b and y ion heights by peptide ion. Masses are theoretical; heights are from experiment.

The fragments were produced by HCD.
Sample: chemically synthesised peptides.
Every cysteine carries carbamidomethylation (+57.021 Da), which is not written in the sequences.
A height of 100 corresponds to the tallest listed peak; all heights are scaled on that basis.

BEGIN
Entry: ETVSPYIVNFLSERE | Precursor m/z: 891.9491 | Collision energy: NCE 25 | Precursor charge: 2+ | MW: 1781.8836
mz|abundance|ion
1552.801|4|y13
1453.732|34|y12
1366.700|100|y11
1350.694|1|b12
1269.647|13|y10
1263.662|1|b11
1150.578|2|b10
1106.584|26|y9
1003.509|1|b9
993.500|62|y8
894.432|44|y7
889.467|2|b8
827.428|1|y14 2+
818.422|1|b14 2+
790.398|4|b7
780.389|14|y6
776.904|1|y13 2+
727.370|27|y12 2+
683.854|65|y11 2+
677.314|3|b6
635.327|2|y10 2+
633.320|15|y5
520.236|25|y4
514.251|2|b5
497.254|1|y8 2+
433.204|4|y3
417.198|18|b4
330.166|11|b3
304.162|6|y2
231.098|13|b2
END

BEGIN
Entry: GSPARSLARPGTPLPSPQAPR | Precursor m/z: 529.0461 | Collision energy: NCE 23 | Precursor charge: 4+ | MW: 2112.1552
mz|abundance|ion
773.428|23|b16 2+
752.405|27|y7
681.386|100|b14 2+
657.041|3|y19 3+
655.352|7|y6
576.318|45|b12 2+
568.320|28|y5
532.298|2|y10 2+
525.794|2|b11 2+
515.955|2|b16 3+
486.944|3|b15 3+
471.267|2|y4
454.593|2|b14 3+
416.898|3|b13 3+
384.548|1|b12 3+
376.706|33|y7 2+
343.209|3|y3
328.180|1|y6 2+
284.664|27|y5 2+
272.172|1|y2
175.119|1|y1
145.061|1|b2
END

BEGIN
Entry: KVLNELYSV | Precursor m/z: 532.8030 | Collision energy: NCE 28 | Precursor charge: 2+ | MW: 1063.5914
mz|abundance|ion
947.520|31|b8
860.488|68|b7
697.424|62|b6
584.340|26|b5
481.266|1|y4
474.263|5|b8 2+
455.298|2|b4
430.747|1|b7 2+
368.182|8|y3
349.216|4|b6 2+
341.255|6|b3
292.674|1|b5 2+
228.171|2|b2
205.118|100|y2
118.086|32|y1
END

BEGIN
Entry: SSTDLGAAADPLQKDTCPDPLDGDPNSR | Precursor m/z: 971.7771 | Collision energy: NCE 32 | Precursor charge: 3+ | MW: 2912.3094
mz|abundance|ion
1686.739|2|y15
1558.644|4|y14
1443.617|4|y13
1342.569|3|y12
1205.551|4|y23 2+
1182.539|16|y11
1177.040|1|y22 2+
1141.521|2|y21 2+
1106.003|1|y20 2+
1085.486|2|y10
1070.484|1|y19 2+
1012.971|11|y18 2+
970.459|48|y9
964.444|1|y17 2+
907.902|1|y16 2+
889.390|2|b10
873.406|3|y8
843.873|3|y15 2+
786.381|1|b16 2+
774.363|2|b9
760.322|12|y7
703.326|3|b8
671.788|1|y12 2+
645.295|28|y6
632.289|5|b7
591.773|2|y11 2+
588.274|3|y5
561.251|3|b6
543.247|4|y10 2+
504.230|5|b5
485.733|8|y9 2+
473.247|100|y4
391.146|20|b4
376.194|1|y3
276.119|1|b3
262.151|3|y2
175.119|3|y1
175.071|10|b2
END

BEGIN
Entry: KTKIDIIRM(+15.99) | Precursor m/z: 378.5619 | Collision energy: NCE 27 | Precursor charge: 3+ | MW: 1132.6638
mz|abundance|ion
776.433|59|y6
699.440|5|b6
663.349|59|y5
586.356|10|b5
548.323|55|y4
503.292|73|y8 2+
484.816|3|b8 2+
452.768|15|y7 2+
435.238|100|y3
358.245|5|b3
350.224|3|b6 2+
322.154|35|y2
293.682|12|b5 2+
274.665|5|y4 2+
230.150|37|b2
218.123|3|y3 2+
166.053|7|y1
END

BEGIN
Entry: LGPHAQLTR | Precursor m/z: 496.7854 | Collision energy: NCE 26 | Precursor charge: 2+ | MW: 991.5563
mz|abundance|ion
879.480|3|y8
822.458|5|y7
818.452|3|b8
725.405|13|y6
717.404|2|b7
604.320|2|b6
588.346|25|y5
517.309|11|y4
476.262|7|b5
440.243|61|y8 2+
411.733|100|y7 2+
409.730|1|b8 2+
405.224|7|b4
389.251|3|y3
363.206|13|y6 2+
276.167|3|y2
268.166|1|b3
175.119|5|y1
171.113|2|b2
END

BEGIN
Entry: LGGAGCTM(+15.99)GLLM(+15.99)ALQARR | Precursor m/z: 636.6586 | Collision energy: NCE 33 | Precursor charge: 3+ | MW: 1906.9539
mz|abundance|ion
897.942|75|y17 2+
869.431|26|y16 2+
840.921|14|y15 2+
805.402|100|y14 2+
776.891|32|y13 2+
696.876|55|y12 2+
646.352|25|y11 2+
572.835|35|y10 2+
487.782|9|y8 2+
357.722|2|y6 2+
299.171|12|b4
228.134|59|b3
175.119|18|y1
171.113|34|b2
END

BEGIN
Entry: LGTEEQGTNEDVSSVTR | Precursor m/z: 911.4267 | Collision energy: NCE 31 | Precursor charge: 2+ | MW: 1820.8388
mz|abundance|ion
1550.693|5|y14
1421.650|25|y13
1292.608|36|y12
1174.486|1|b11
1164.549|100|y11
1107.528|26|y10
1059.459|2|b10
1006.480|35|y9
892.437|22|y8
763.394|25|y7
658.304|4|b6
648.367|29|y6
549.299|35|y5
530.246|3|b5
462.267|13|y4
401.203|6|b4
375.235|6|y3
276.167|13|y2
272.160|11|b3
175.119|10|y1
171.113|6|b2
END

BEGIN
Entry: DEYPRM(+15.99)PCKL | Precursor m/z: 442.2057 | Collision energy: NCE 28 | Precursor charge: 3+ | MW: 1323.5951
mz|abundance|ion
917.470|1|y7
820.417|1|y6
664.316|1|y5
661.294|1|b5
605.291|3|y9 2+
540.770|69|y8 2+
517.280|6|y4
459.238|100|y7 2+
410.712|4|y6 2+
408.140|1|b3
332.661|1|y5 2+
260.197|7|y2
259.144|1|y4 2+
245.077|33|b2
132.102|4|y1
END

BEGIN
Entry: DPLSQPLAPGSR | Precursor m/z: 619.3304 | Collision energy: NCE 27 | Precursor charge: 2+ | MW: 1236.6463
mz|abundance|ion
1025.574|4|y10
912.490|28|y9
825.458|19|y8
822.436|7|b8
751.398|2|b7
697.399|100|y7
638.314|1|b6
600.346|3|y6
561.817|5|y11 2+
541.262|19|b5
487.262|7|y5
456.749|1|y9 2+
416.225|24|y4
413.203|16|b4
349.203|2|y7 2+
326.171|21|b3
319.172|1|y3
213.087|9|b2
175.119|1|y1
END

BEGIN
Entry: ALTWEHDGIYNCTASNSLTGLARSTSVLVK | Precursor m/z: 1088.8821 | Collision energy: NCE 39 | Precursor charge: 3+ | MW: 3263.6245
mz|abundance|ion
1632.928|13|y16
1431.853|12|y14
1300.596|15|b11
1231.737|27|y12
1186.553|21|b10
1130.689|21|y11
1023.489|58|b9
960.584|13|y9
910.405|40|b8
853.384|37|b7
738.357|22|b6
601.298|9|b5
359.265|25|y3
286.176|36|b3
246.181|49|y2
185.128|55|b2
147.113|100|y1
END

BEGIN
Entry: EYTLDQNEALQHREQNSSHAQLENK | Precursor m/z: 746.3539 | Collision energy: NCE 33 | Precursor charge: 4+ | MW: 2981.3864
mz|abundance|ion
1238.582|33|y21 2+
1117.039|52|y19 2+
1060.017|41|y18 2+
995.496|65|y17 2+
959.978|29|y16 2+
903.435|50|y15 2+
897.434|20|y23 3+
864.403|43|b14 2+
863.752|17|y22 3+
839.406|61|y14 2+
826.057|80|y21 3+
787.715|23|y20 3+
770.877|22|y13 2+
745.028|35|y19 3+
707.014|14|y18 3+
702.378|54|y6
664.000|13|y17 3+
640.321|11|y16 3+
631.341|29|y5
503.282|24|y4
420.222|11|y7 2+
394.161|16|b3
390.198|24|y3
293.113|58|b2
261.156|100|y2
147.113|44|y1
END

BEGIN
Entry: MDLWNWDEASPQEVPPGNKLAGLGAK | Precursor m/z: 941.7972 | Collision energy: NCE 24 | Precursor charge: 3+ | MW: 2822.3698
mz|abundance|ion
1232.616|18|y23 2+
1139.577|52|y22 2+
1122.663|51|y12
1082.555|42|y21 2+
989.516|44|y20 2+
867.481|17|y18 2+
846.360|9|b6
831.962|10|y17 2+
788.446|25|y16 2+
660.281|11|b5
561.835|100|y12 2+
546.238|16|b4
360.159|23|b3
247.075|16|b2
END

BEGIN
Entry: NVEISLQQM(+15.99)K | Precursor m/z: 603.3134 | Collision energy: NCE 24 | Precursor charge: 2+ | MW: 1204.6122
mz|abundance|ion
992.508|100|y8
863.466|55|y7
784.420|8|b7
750.381|87|y6
663.349|20|y5
550.265|26|y4
546.292|24|y9 2+
543.277|8|b5
456.245|18|b4
422.207|14|y3
343.161|57|b3
214.119|88|b2
147.113|18|y1
END